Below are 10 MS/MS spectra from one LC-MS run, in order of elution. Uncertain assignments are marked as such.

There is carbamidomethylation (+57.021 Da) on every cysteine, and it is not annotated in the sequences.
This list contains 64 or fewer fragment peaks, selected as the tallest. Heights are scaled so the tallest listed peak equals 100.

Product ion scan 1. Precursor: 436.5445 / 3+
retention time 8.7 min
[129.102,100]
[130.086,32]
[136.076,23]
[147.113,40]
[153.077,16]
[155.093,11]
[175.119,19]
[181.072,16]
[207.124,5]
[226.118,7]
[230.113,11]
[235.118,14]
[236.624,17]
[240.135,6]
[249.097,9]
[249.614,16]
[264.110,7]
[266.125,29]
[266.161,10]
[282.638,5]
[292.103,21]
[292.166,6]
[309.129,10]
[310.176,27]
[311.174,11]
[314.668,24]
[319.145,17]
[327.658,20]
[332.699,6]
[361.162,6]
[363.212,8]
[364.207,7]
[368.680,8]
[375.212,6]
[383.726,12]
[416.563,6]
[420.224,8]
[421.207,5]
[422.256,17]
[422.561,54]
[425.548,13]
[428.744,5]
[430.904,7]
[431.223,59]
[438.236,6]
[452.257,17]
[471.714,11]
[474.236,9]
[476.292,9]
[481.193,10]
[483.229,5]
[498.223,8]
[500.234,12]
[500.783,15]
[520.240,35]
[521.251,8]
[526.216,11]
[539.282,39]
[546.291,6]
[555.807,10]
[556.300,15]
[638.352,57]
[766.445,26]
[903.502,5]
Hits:
  HQDATDSKEFK selected as M+2: 35%
Measured neutral mass: 1306.612 Da (M+2 peak)
Labelled peaks:
m/z 147.11: y1
m/z 638.35: y5
m/z 266.13: b2
m/z 129.10: y1-H2O
m/z 130.09: y1-NH3
m/z 368.68: y6-NH3^2+
m/z 249.10: b2-NH3

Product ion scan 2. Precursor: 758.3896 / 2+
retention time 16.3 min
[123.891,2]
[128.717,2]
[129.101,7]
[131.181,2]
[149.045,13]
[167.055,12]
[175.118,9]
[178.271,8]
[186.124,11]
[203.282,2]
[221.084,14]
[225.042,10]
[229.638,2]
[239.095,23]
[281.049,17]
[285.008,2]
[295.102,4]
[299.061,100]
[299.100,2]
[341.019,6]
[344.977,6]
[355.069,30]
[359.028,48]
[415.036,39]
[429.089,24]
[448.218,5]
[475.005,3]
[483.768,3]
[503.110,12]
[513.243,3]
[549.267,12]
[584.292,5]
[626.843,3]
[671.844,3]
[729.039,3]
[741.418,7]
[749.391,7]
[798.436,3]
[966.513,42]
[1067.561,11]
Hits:
  FDGKTPATLGHNTR selected as M+1: 90%
PTMs: none | Matched intensity: 17% | Measured neutral mass: 1514.765 Da (M+1 peak)
Labelled peaks:
m/z 175.12: y1
m/z 584.29: y5
m/z 966.51: y9
m/z 1067.56: y10
m/z 626.84: y12^2+
m/z 448.22: b4
m/z 549.27: b5

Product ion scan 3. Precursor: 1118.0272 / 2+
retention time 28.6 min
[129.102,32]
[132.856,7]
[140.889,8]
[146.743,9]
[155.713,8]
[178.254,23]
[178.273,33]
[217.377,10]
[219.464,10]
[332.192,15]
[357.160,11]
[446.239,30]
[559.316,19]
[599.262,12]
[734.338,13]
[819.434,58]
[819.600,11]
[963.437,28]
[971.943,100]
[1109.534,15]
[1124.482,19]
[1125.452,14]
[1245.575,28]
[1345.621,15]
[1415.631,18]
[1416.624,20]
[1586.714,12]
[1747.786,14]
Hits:
  YKPVCNQVECHPYLNQGK selected as M+1: 90%
PTMs: only the fixed ones | Matched intensity: 65% | Organism: Mus musculus | Measured neutral mass: 2234.040 Da (M+1 peak)
Labelled peaks:
m/z 332.19: y3
m/z 446.24: y4
m/z 559.32: y5
m/z 819.43: y7
m/z 1245.58: y10
m/z 1586.71: y13
m/z 971.94: y16^2+
m/z 1415.63: b11
m/z 129.10: y1-H2O
m/z 963.44: y16-NH3^2+
m/z 357.16: internal PVC
m/z 599.26: internal PVCNQ
m/z 1416.62: b11 M+1

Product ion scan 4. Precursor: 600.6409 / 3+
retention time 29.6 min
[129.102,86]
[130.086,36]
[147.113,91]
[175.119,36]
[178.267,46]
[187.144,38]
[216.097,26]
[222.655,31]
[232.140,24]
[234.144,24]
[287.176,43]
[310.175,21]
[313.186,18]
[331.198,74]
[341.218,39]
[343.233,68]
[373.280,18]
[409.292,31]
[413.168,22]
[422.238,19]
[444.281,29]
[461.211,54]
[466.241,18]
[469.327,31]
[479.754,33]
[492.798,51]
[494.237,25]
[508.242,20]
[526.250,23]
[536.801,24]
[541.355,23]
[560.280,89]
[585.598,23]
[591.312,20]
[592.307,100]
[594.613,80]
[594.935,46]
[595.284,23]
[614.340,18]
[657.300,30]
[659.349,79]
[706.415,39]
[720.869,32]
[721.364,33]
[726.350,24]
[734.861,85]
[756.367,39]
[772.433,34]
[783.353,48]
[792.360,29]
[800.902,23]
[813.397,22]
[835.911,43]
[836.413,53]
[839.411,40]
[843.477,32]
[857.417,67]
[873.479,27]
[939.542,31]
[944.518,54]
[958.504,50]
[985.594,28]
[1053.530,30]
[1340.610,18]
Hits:
  KAEEDWTGAGRGPIPSK selected as M+1: 90%
PTMs: none | Matched intensity: 24% | Measured neutral mass: 1798.901 Da (M+1 peak)
Labelled peaks:
m/z 147.11: y1
m/z 234.14: y2
m/z 331.20: y3
m/z 444.28: y4
m/z 939.54: y10
m/z 835.91: y16^2+
m/z 734.86: b14^2+
m/z 129.10: y1-H2O
m/z 130.09: y1-NH3
m/z 313.19: y3-H2O
m/z 726.35: b14-NH3^2+
m/z 836.41: y16^2+ M+1

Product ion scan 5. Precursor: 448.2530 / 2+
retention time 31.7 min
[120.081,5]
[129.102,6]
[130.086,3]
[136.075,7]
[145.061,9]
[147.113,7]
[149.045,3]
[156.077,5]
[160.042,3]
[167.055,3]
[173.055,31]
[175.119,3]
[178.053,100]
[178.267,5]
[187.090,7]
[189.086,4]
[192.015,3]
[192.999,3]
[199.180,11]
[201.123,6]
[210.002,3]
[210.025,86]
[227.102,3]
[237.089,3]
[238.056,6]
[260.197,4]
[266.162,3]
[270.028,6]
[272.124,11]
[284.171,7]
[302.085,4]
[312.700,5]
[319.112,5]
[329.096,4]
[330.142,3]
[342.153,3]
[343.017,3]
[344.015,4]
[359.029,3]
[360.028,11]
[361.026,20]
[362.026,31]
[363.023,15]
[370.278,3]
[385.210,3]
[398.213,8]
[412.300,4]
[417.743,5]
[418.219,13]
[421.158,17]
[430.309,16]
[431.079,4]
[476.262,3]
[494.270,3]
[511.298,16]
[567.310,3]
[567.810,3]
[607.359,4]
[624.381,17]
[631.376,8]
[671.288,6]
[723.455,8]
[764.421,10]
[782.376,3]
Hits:
  [+43.0058]-EVLLNHK: 90%
PTMs: carbamylation on the N-terminus | Matched intensity: 22% | Organism: Mus musculus | Measured neutral mass: 894.491 Da
Labelled peaks:
m/z 147.11: y1
m/z 284.17: y2
m/z 398.21: y3
m/z 511.30: y4
m/z 624.38: y5
m/z 723.46: y6
m/z 173.06: b1
m/z 272.12: b2
m/z 385.21: b3
m/z 129.10: y1-H2O
m/z 130.09: y1-NH3
m/z 266.16: y2-H2O
m/z 494.27: y4-NH3
m/z 607.36: y5-NH3
m/z 145.06: a1

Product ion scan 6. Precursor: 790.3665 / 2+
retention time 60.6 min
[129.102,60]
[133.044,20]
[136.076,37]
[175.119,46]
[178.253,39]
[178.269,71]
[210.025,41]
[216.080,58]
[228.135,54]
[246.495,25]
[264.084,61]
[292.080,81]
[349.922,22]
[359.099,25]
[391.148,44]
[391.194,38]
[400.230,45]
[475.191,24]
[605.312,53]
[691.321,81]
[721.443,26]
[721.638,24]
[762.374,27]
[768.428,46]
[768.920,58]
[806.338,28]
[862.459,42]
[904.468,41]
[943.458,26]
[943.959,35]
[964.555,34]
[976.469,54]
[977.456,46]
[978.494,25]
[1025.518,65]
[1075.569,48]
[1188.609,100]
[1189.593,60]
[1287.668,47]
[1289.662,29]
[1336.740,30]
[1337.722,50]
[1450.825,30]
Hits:
  CMVYYKEPFWR selected as M+1: 99%
PTMs: only the fixed ones | Matched intensity: 26% | Organism: Mus musculus | Measured neutral mass: 1578.718 Da (M+1 peak)
Labelled peaks:
m/z 175.12: y1
m/z 605.31: y4
m/z 862.46: y6
m/z 1025.52: y7
m/z 1287.67: y9
m/z 292.08: b2
m/z 391.15: b3
m/z 133.04: a1
m/z 264.08: a2
m/z 136.08: imm Y

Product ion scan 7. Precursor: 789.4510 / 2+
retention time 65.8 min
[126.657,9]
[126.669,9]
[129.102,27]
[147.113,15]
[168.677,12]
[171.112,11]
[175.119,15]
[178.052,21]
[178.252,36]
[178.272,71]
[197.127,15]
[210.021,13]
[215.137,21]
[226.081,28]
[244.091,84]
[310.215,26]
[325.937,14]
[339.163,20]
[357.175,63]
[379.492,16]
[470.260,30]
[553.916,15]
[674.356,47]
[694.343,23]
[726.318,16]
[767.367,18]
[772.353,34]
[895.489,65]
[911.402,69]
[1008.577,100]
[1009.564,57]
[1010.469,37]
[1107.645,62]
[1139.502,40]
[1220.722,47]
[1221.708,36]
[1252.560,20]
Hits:
  ENILVLSYEQLKK selected as M+1: 99%
PTMs: none | Matched intensity: 44% | Organism: Mus musculus | Measured neutral mass: 1576.887 Da (M+1 peak)
Labelled peaks:
m/z 147.11: y1
m/z 895.49: y7
m/z 1008.58: y8
m/z 1107.65: y9
m/z 1220.72: y10
m/z 244.09: b2
m/z 357.18: b3
m/z 470.26: b4
m/z 129.10: y1-H2O
m/z 226.08: b2-H2O
m/z 339.16: b3-H2O

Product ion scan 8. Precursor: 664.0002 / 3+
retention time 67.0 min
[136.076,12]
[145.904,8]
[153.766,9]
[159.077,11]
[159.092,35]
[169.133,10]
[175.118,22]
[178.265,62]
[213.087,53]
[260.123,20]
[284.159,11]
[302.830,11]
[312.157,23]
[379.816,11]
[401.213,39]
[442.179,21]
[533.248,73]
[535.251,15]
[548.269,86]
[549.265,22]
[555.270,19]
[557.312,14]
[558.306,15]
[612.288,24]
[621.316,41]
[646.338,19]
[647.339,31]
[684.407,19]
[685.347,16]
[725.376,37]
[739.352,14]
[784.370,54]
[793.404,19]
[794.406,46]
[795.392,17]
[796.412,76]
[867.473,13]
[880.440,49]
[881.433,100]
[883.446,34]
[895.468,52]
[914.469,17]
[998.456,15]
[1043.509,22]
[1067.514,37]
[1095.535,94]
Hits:
  [+43.0058]-GFGHIGIAVPDVYSACKR: 75%
Measured neutral mass: 1988.979 Da
Labelled peaks:
m/z 175.12: y1
m/z 621.32: y5
m/z 784.37: y6
m/z 883.45: y7
m/z 998.46: y8
m/z 1095.54: y9
m/z 548.27: y9^2+
m/z 442.18: b4
m/z 555.27: b5
m/z 612.29: b6
m/z 725.38: b7
m/z 796.41: b8
m/z 895.47: b9
m/z 685.35: b13^2+
m/z 159.08: internal SA
m/z 213.09: internal PD
m/z 312.16: internal VPD
m/z 136.08: imm Y

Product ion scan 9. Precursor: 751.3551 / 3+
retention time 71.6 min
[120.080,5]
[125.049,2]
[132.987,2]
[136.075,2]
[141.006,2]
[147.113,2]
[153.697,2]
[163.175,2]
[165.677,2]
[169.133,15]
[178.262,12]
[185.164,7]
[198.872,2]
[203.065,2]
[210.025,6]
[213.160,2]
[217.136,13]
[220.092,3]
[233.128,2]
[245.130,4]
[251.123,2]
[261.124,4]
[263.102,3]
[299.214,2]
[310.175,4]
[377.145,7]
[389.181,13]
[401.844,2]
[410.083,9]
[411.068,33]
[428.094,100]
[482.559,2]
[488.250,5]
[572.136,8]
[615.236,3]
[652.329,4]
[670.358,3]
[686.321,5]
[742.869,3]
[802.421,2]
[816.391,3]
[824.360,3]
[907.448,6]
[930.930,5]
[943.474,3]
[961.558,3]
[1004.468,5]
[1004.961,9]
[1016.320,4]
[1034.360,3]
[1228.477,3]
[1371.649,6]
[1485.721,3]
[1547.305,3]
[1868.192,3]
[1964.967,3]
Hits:
  LMFNDFLSSSSDKQN[+0.9840]NLYK: 45%
  LMFNDFLSSSSDKQNN[+0.9840]LYK: 40%
Organism: Mus musculus | Measured neutral mass: 2251.043 Da
Labelled peaks (first sequence):
m/z 147.11: y1
m/z 310.18: y2
m/z 652.33: y5
m/z 1371.65: y12
m/z 686.32: y12^2+
m/z 742.87: y13^2+
m/z 816.39: y14^2+
m/z 930.93: y16^2+
m/z 1004.47: y17^2+
m/z 245.13: b2
m/z 217.14: a2
m/z 120.08: imm F
m/z 136.08: imm Y
m/z 1004.96: y17^2+ M+1

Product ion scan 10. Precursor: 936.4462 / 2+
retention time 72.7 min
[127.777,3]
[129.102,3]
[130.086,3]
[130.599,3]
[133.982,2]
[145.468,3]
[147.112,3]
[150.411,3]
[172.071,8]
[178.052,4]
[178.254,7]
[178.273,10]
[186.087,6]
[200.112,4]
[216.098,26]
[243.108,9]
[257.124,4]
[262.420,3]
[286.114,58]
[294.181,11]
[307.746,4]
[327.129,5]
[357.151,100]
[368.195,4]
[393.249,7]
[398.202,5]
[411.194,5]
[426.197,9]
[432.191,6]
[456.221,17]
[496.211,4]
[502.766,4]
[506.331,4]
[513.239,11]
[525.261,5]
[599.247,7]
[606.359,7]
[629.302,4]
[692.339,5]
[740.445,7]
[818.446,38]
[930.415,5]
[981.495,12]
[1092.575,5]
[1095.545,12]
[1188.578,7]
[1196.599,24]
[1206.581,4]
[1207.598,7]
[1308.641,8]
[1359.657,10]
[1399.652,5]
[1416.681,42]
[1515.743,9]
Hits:
  [+43.0058]-GANAVGYTNYPDNVVFK: 85%
PTMs: carbamylation on the N-terminus | Matched intensity: 75% | Measured neutral mass: 1870.878 Da
Labelled peaks:
m/z 147.11: y1
m/z 294.18: y2
m/z 393.25: y3
m/z 606.36: y5
m/z 818.45: y7
m/z 981.50: y8
m/z 1095.55: y9
m/z 1196.60: y10
m/z 1359.66: y11
m/z 1416.68: y12
m/z 1515.74: y13
m/z 172.07: b2
m/z 286.11: b3
m/z 357.15: b4
m/z 456.22: b5
m/z 513.24: b6
m/z 129.10: y1-H2O
m/z 130.09: y1-NH3
m/z 1399.65: y12-NH3
m/z 496.21: b6-NH3
m/z 186.09: internal AN
m/z 216.10: internal TN
m/z 257.12: internal ANA
m/z 327.13: internal PDN
m/z 426.20: internal PDNV

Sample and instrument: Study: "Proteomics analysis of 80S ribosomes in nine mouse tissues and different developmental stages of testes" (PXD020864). This one is from Mus musculus. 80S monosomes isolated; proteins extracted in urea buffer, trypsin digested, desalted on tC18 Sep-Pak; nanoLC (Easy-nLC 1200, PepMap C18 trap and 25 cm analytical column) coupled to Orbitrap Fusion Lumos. Sample details: material: liver; time: adult; extract: 80S ribosome (monosome) proteins. Digestion protease: trypsin. Mass spectrometer: Orbitrap Fusion Lumos. Fragmentation method: HCD.